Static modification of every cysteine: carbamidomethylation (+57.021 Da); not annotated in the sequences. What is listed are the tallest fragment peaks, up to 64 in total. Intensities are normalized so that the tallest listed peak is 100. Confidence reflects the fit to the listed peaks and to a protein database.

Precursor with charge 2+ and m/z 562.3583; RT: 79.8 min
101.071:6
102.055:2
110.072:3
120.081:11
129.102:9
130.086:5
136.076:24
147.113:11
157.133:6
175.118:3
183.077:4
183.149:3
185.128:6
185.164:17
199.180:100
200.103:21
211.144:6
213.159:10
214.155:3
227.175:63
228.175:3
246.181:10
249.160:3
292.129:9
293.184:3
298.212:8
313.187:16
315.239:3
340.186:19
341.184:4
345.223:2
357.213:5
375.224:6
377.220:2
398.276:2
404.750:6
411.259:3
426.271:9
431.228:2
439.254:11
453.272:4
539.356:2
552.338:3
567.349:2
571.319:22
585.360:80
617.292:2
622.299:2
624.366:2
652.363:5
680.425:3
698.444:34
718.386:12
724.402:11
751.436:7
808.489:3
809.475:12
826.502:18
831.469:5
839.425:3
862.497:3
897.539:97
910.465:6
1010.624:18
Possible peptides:
- ILAQLPLEVK - 99%
Elemental formula: C53H94N12O14 | Calculated mass: 1122.7012 Da | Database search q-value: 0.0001 | Measured neutral mass: 1122.702 Da | Residues the ladder does not order: P6-L7
Assigned peaks:
ion	m/z
immonium Q	101.071
immonium E	102.055
y1-H2O	129.102
y1-NH3	130.086
y1	147.113
int(LA-CO)	157.133
int(LP-CO)	183.149
int(LA)	185.128
a2	199.180
int(AQ)	200.103
int(LP)	211.144
b2	227.175
y2	246.181
y5 2+	293.184
b3	298.212
int(LAQ)	313.187
int(PLE)	340.186
y3-H2O	357.213
y3	375.224
a4	398.276
y7-H2O 2+	404.750
b4	426.271
int(PLEV)	439.254
int(LPLE)	453.272
b5	539.356
y5-H2O	567.349
y5	585.360
y6	698.444
y7-H2O	808.489
y7-NH3	809.475
y7	826.502
y8	897.539
y9	1010.624

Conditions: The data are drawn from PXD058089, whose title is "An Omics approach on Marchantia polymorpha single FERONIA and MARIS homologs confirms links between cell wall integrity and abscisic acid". The sample was taken from Marchantia polymorpha. Sample details: run type: fraction series; material: thallus with rhizoids; pooled conditions: Tak-1, Tak-2, Mpfer-1, Mpmri-1; extract: strong cation exchange fractionation; fraction: SCX fraction 7. Digested with trypsin. Tandem mass spectra were obtained on Q Exactive Plus by means of HCD fragmentation.